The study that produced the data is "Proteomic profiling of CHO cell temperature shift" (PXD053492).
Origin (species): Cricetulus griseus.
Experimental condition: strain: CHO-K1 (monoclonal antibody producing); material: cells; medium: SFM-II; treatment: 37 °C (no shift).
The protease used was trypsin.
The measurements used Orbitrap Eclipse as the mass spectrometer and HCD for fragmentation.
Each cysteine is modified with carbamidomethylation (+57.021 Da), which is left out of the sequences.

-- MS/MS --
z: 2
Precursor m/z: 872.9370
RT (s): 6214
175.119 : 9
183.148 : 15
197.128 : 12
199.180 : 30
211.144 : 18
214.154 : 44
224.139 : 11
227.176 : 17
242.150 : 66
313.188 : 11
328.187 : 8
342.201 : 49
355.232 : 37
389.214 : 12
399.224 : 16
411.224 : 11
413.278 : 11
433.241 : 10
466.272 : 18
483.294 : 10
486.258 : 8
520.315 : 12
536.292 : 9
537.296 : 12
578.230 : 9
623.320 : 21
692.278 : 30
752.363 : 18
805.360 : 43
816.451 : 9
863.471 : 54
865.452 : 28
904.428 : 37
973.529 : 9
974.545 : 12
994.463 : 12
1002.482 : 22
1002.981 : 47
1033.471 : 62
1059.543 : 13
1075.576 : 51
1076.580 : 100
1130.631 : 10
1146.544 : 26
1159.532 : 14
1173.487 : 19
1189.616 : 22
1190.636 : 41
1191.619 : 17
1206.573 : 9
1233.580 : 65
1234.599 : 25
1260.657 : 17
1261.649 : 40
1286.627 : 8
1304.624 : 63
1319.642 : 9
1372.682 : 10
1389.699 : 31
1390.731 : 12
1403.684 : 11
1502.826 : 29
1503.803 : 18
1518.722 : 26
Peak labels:
ion	m/z
y_1 +R	175.119
y_4 +ECN	578.230
y_5 +N	692.278
y_6 +L	805.360
y_7 +V	904.428
y_8 +E	1033.471
y_9 +L	1146.544
y_10 +S	1233.580
y_11 +A	1304.624
y_12 +V	1403.684
y_13 +D	1518.722
b_2 +IL	227.176
b_3 +D	342.201
y_11-H2O	1286.627
a_2	199.180
LDV internal	328.187
LDVA internal	399.224
Proposed sequence: ILDVASLEVLNECNR [0.90]
Mods: only the fixed ones; Calculated mass: 1743.8825 Da; Error: -13.2 ppm; Share of listed intensity explained: 33%; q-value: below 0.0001; Observed mass: 1743.859 Da; Residues the ladder does not order: E12-N14
Probable second peptide in the scan: QLLQANPILESFGNAK (2+), giving b_2 242.150, b_3 355.232, y_4 389.214, b_4 483.294, y_10 1075.576, y_11 1189.616, y_12 1260.657